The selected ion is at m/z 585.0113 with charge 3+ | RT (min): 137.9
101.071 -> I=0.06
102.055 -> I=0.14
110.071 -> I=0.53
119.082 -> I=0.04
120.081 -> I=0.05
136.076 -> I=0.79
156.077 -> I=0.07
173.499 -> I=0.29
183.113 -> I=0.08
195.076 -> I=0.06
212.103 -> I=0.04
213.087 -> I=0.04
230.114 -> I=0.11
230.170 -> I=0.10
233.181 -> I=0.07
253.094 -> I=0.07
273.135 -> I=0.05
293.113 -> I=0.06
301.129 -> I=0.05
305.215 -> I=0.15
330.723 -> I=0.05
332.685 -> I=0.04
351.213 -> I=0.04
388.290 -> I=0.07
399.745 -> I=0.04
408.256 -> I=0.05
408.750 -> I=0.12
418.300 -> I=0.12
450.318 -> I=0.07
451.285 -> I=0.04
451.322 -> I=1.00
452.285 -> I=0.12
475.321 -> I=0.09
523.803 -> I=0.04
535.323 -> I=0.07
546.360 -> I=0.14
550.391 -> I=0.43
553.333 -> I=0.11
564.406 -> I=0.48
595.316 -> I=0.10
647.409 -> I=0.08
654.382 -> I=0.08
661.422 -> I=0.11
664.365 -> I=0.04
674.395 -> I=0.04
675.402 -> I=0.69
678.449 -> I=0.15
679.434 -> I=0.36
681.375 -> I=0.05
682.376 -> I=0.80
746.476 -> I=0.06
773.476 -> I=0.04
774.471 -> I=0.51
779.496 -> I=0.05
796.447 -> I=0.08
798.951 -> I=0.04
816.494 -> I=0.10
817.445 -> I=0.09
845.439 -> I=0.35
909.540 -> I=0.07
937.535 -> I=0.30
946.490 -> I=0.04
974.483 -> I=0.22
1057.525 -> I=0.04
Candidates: {"[+304.2071]-IGAEVYHN[+0.9840]LK[+304.2071]": "95%"}
PTMs: a TMTpro tag on the N-terminus, deamidation on N8 and a TMTpro tag on K10 | Precursor error: +3.1 ppm | Explained intensity: 59% | Measured neutral mass: 1752.012 Da | Residues whose order the peaks leave open: none
Peak assignments:
| m/z | ion |
|---|---|
| 102.055 | imm E |
| 110.071 | imm H |
| 136.076 | imm Y |
| 253.094 | int(HN[+0.9840]) |
| 273.135 | int(YH-28) |
| 301.129 | int(YH) |
| 305.215 | intact tag |
| 408.750 | y4^2 |
| 418.300 | b1 |
| 451.322 | y1 |
| 475.321 | b2 |
| 546.360 | b3 |
| 564.406 | y2 |
| 595.316 | b8^2 |
| 647.409 | a4 |
| 661.422 | y3-18 |
| 675.402 | b4 |
| 679.434 | y3 |
| 746.476 | a5 |
| 774.471 | b5 |
| 816.494 | y4 |
| 909.540 | a6 |
| 937.535 | b6 |

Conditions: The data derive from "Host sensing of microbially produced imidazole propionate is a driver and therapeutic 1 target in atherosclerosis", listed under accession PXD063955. Origin (species): Mus musculus. Enzyme used for proteolysis: trypsin. Spectra from Orbitrap Fusion, fragmentation method HCD.